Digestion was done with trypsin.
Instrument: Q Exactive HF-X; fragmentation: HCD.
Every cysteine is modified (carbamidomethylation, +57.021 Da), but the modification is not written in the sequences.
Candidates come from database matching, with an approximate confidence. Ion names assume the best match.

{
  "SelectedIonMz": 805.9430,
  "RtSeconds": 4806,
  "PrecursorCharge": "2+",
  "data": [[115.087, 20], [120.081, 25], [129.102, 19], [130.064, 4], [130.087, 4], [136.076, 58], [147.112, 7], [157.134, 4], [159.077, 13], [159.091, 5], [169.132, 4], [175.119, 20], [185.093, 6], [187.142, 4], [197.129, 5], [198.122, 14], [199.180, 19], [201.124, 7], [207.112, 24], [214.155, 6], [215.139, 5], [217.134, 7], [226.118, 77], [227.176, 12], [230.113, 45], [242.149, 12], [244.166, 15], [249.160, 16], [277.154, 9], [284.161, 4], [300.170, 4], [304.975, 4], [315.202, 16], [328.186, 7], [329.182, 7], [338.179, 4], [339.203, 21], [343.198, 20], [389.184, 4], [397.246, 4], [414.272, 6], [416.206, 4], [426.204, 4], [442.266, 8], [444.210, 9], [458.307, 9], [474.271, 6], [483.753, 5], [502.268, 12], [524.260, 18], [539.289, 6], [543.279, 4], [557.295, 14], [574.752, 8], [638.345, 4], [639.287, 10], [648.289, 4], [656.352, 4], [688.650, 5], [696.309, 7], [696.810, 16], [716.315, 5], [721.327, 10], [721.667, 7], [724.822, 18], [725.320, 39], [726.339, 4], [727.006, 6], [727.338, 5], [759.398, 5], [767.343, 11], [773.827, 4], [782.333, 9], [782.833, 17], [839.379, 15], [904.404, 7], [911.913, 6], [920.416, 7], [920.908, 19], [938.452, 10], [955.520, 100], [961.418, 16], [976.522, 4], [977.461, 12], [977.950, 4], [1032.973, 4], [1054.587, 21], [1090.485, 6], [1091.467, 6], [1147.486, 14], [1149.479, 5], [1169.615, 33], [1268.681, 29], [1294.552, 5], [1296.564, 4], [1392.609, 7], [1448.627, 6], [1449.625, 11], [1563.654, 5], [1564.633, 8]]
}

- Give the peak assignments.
  * 175.119 = y_1
* 458.307 = y_4
* 759.398 = y_7
* 955.520 = y_9
* 1054.587 = y_10
* 1169.615 = y_11
* 1268.681 = y_12
* 159.077 = b_2
* 230.113 = b_3
* 343.198 = b_4
* 442.266 = b_5
* 557.295 = b_6
* 638.345 = b_7-H2O
* 315.202 = a_4
* 414.272 = a_5
* 242.149 = GAI internal
* 328.186 = IVD internal

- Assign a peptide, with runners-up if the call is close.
  * TGAIVDVPVGEDILGR [near certain, 99%]

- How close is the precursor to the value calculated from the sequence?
  Calculation gives m/z 805.9410, hence an error of +2.4 ppm.